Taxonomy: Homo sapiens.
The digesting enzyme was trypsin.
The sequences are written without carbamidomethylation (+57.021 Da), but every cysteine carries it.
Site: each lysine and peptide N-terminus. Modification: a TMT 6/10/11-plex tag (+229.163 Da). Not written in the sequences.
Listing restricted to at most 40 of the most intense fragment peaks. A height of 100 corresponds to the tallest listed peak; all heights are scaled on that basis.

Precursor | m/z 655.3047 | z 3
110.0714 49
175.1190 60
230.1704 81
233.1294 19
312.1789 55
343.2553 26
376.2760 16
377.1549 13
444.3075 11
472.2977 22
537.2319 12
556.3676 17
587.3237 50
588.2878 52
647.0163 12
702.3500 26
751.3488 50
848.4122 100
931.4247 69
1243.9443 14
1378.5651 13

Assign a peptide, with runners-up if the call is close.
1) IEDDNDNAPYFEHR [near certain, 99%]

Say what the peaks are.
immonium H at 110.0714, y1+ at 175.1190, whole tag at 230.1704, y2+ at 312.1789, b1+ at 343.2553, a2+ at 444.3075, b2+ at 472.2977, int PYFE at 537.2319, b3+ at 587.3237, y4+ at 588.2878, b4+ at 702.3500, y5+ at 751.3488, y6+ at 848.4122, b6+ at 931.4247

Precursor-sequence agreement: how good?
Theoretical m/z 655.3043; mass error +0.6 ppm.

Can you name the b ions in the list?
b1, b2, b3, b4 and b6.

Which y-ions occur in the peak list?
y1, y2, y4, y5 and y6.